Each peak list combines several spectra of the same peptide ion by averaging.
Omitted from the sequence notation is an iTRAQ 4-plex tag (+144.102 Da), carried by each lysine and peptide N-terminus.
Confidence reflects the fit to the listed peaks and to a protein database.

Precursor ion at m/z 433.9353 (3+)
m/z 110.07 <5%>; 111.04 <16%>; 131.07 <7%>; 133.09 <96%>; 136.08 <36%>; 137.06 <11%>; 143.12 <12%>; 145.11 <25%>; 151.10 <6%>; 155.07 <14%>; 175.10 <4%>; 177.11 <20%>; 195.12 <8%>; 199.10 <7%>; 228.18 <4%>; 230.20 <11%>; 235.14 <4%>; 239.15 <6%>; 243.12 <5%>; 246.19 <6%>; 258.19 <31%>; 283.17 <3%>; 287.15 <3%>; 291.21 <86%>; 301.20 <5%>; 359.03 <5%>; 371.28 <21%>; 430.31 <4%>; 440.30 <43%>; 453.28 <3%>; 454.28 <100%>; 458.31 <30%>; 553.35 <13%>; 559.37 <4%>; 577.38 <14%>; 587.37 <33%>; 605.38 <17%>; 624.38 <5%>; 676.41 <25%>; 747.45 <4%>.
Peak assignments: y(1) +K at 291.21, y(2) +Y at 454.28, y(3) +V at 553.35, y(4) +A at 624.38, b(1) +L at 258.19, b(2) +I at 371.28, b(3) +S at 458.31, b(4) +F at 605.38, b(5) +A at 676.41, b(6) +A at 747.45, b(3)-H2O at 440.30, b(4)-H2O at 587.37, a(1) at 230.20, a(3) at 430.31, a(4) at 577.38, immonium Y at 136.08, cleaved tag at 145.11
Suggested sequence: LISFAAVYK
How sure: confident
Modifications: only the fixed ones
Matched intensity: 66%
Cleavages seen: 8 of 8

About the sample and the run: Sample organism: Plasmodium falciparum. For these spectra the fragmentation method was HCD.